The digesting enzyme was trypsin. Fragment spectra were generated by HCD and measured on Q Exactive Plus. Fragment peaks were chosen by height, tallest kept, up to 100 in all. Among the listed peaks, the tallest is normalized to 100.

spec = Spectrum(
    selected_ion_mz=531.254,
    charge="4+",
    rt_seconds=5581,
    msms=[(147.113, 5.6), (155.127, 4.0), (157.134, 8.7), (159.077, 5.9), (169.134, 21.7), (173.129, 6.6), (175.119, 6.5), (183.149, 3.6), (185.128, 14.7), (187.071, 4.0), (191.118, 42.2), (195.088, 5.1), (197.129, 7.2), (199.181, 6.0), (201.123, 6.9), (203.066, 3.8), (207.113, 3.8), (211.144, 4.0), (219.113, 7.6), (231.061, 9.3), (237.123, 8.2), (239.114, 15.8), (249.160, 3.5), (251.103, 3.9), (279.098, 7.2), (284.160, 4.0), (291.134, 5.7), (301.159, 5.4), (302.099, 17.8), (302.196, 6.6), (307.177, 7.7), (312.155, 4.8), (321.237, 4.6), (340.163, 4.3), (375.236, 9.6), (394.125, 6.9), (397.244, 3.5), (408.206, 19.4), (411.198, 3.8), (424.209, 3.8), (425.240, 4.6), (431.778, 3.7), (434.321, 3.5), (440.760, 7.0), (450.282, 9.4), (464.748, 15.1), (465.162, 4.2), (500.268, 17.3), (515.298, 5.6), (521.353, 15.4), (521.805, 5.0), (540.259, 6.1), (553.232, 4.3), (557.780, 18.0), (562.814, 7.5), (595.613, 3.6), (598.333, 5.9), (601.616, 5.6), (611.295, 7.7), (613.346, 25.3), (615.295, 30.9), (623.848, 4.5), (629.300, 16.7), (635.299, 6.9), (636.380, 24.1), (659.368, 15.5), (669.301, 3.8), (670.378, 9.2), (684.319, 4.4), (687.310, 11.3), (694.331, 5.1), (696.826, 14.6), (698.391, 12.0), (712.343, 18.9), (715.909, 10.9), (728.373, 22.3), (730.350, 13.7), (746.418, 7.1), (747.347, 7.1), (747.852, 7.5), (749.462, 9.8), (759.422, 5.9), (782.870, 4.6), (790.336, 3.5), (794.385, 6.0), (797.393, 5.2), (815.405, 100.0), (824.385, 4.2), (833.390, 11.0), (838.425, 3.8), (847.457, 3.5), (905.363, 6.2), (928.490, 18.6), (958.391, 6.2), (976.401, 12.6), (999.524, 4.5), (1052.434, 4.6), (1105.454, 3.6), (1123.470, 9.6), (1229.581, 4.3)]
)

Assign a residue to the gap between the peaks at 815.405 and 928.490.
The spacing comes out at 113.085. That corresponds to leucine or isoleucine (L/I), residue mass 113.084.

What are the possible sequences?
AFTHTATYDDAISDYFRK (confidence 99%)

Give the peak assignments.
147.113 (y1) | 157.134 (internal AI-CO) | 159.077 (internal DA-CO) | 173.129 (internal IS-CO) | 185.128 (internal AI) | 187.071 (internal DA) | 191.118 (a2) | 201.123 (internal IS) | 203.066 (internal SD) | 219.113 (b2) | 231.061 (internal DD) | 239.114 (internal TH) | 251.103 (internal YD-CO) | 279.098 (internal YD) | 302.099 (internal DDA) | 307.177 (y4 2+) | 340.163 (internal THT) | 394.125 (internal YDD) | 408.206 (y6 2+) | 411.198 (internal THTA) | 450.282 (y3) | 464.748 (y7 2+) | 465.162 (internal YDDA) | 500.268 (y8 2+) | 540.259 (b5-H2O) | 553.232 (b10-H2O 2+) | 557.780 (y9 2+) | 601.616 (y15 3+) | 611.295 (b6-H2O) | 613.346 (y4) | 615.295 (y10 2+) | 629.300 (b6) | 635.299 (y16 3+) | 684.319 (y17 3+) | 696.826 (y11 2+) | 712.343 (b7-H2O) | 728.373 (y5) | 730.350 (b7) | 747.347 (y12 2+) | 747.852 (y12 2+ 13C) | 782.870 (y13 2+) | 797.393 (y6-H2O) | 815.405 (y6) | 824.385 (y14-H2O 2+) | 833.390 (y14 2+) | 928.490 (y7) | 999.524 (y8) | 1105.454 (b10-H2O) | 1123.470 (b10) | 1229.581 (y10)

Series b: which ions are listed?
b2, b6, b7 and b10.

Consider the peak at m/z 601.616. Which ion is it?
Assignment for m/z 601.616: y15 3+, i.e. the last 15 residues (HTATYDDAISDYFRK), charge 3+.

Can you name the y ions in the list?
y1, y3, y4, y5, y6, y7, y8, y9, y10, y11, y12, y13, y14, y15, y16 and y17.